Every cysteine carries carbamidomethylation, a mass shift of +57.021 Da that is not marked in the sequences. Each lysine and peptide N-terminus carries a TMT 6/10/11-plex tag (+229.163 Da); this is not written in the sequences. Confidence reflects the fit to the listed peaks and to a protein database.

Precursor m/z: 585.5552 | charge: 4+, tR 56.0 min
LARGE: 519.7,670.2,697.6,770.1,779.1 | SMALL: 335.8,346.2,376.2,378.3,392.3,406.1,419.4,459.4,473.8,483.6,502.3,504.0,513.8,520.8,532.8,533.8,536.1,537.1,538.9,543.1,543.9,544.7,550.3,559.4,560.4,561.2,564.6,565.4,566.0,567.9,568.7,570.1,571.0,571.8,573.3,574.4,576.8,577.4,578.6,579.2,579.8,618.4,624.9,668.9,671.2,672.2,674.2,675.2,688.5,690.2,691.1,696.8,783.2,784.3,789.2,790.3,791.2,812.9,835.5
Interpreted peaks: 618.4 y9(2+), 668.9 y10(2+), 697.6 y11(2+), 779.1 y12(2+), 519.7 y12(3+), 573.3 b3, 670.2 b4, 335.8 b4(2+), 783.2 b5, 392.3 b5(2+), 473.8 b6(2+), 770.1 y12-H2O(2+) or y12-NH3(2+), 574.4 b3 M+1, 671.2 b4 M+1, 784.3 b5 M+1
ID: IDDPIYGTYYVDHINRR
Assignment confidence: 0.99
Could also be: none found
Modified residues: only the fixed ones
Formula: C103[13C]4H160N27[15N]O31
Theoretical neutral mass: 2338.1909 Da
Mass error: +0.3 ppm
Share of listed intensity explained: 70%
Bonds covered: 6 of 16
Neutral mass: 2338.192 Da
Residues whose order the peaks leave open: I1-D3, Y9-R17

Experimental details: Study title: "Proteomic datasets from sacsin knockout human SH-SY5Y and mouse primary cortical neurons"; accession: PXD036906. Material from Mus musculus was analysed. Peptides were produced with trypsin as the protease. Spectra were acquired by CID fragmentation. Expect fragment mass errors of up to 0.5 m/z.